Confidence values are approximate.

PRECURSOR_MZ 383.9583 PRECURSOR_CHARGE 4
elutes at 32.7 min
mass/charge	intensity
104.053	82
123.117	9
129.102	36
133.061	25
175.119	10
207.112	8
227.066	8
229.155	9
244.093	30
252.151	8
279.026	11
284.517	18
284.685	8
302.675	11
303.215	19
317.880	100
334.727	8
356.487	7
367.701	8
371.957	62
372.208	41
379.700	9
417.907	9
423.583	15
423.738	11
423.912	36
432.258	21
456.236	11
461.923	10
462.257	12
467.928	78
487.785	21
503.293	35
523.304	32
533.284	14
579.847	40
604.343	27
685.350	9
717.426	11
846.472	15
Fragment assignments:
mz,ion
175.119,y1 +R
303.215,y2 +K
432.258,y3 +E
503.293,y4 +A
252.151,y4++
604.343,y5 +T
302.675,y5++
717.426,y6 +L
846.472,y7 +E
423.738,y7++
487.785,y8++ +K
523.304,y9++ +A
579.847,y10++ +L
467.928,y12+++ +DQ
456.236,b8-H2O++
379.700,precursor-NH3++++
244.093,int DQ
104.053,immonium M
Proposed peptide: MDQLAKELTAEKR
Chance of being right: 99%
Modifications: none
Precursor mass error: +0.8 ppm
Backbone bonds with an ion: 11 of 12
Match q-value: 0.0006
Source protein: Chromogranin-A (CHGA, P10645)
Organism: Homo sapiens

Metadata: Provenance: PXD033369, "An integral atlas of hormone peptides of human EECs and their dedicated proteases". This sample is of Homo sapiens origin. Note that the peptides were measured with no protease digestion. For these measurements the instrument was Orbitrap Exploris 480.